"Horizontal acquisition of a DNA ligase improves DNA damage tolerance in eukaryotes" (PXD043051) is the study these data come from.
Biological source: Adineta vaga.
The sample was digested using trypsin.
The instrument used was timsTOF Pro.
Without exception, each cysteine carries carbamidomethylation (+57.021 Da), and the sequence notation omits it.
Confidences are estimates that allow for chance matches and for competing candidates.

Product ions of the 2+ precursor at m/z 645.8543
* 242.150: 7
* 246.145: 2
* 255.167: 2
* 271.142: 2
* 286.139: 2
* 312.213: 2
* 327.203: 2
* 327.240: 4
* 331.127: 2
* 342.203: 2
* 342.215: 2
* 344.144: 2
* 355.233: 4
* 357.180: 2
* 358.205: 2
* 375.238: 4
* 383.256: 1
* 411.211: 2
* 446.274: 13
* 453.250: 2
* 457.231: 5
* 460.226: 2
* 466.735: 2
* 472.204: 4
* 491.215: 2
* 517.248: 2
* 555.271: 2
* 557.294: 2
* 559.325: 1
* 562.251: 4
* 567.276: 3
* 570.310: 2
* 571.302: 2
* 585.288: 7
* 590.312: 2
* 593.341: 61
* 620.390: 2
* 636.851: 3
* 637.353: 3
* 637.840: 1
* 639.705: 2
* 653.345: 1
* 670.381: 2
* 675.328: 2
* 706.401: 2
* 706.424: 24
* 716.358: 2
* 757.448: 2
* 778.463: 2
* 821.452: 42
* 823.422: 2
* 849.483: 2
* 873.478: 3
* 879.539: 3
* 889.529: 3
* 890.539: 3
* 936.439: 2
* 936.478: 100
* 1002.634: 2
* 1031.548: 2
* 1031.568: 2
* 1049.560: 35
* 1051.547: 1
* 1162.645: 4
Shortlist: {"GALIDDIFALSR": 0.99}
Mass error: -3.0 ppm | Share of listed intensity explained: 80% | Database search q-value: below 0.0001 | Observed mass: 1289.694 Da
Annotated peaks: {"936.478": "y8", "593.341": "y5", "821.452": "y7", "1049.560": "y9", "706.424": "y6", "446.274": "y4", "585.288": "b6", "242.150": "b3", "457.231": "int LIDD", "327.240": "a4", "355.233": "b4", "1162.645": "y10", "375.238": "y3", "637.353": "p-H2O²⁺ M+1", "636.851": "p-H2O²⁺", "567.276": "b6-H2O", "344.144": "int IDD", "460.226": "y8-NH3²⁺", "358.205": "y3-NH3", "491.215": "int DDIF", "557.294": "a6", "342.203": "int LID", "1031.548": "y9-H2O"}